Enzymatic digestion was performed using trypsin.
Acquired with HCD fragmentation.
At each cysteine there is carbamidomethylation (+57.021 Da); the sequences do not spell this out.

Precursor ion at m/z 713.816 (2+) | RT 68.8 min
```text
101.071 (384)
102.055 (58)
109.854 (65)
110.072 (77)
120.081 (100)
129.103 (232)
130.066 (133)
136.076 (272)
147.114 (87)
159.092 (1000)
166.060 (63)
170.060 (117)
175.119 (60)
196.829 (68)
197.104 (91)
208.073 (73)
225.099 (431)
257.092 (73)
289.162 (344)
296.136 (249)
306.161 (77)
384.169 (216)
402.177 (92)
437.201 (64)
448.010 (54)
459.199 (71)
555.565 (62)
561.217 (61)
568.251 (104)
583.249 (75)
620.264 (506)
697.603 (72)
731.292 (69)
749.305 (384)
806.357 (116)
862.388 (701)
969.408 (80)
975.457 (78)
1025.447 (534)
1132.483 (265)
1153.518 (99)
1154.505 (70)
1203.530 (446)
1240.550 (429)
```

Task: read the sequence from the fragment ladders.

The precursor, m/z 713.816 with charge state 2+, has neutral mass 1425.617 Da.

Starting from water plus a proton (19.018), the y series reads from the C-terminus:
y1 175.119: +156.101 = R
y2 289.162: +114.043 = N
y(n) 620.264: +331.102 = residues not identified by this step
y(n) 749.305: +129.041 = E
y(n) 862.388: +113.083 = L/I
y(n) 1025.447: +163.059 = Y
y(n) 1153.518: +128.071 = Q
y(n) 1240.550: +87.032 = S
Whole peptide (MH+) minus the last y ion: 186.07 = W

Together the steps give WSQYLE<gap 331.102>NR, with each open stretch written as its mass. Mass does not tell L from I, so L stands for either.

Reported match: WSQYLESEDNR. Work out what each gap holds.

- SED: calculated 331.102, observed 331.102
Its calculated mass is 1425.616 Da, and the precursor gives 1425.617.

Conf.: 99%
Matched peaks:
- imm. Q, 101.071
- imm. E, 102.055
- imm. Y, 136.076
- imm. W, 159.092
- y1, 175.119
- y2, 289.162
- b3-18, 384.169
- b3, 402.177
- y9-18^2, 568.251
- y5, 620.264
- y6-18, 731.292
- y6, 749.305
- y7, 862.388
- y8, 1025.447
- y9, 1153.518
- y10, 1240.550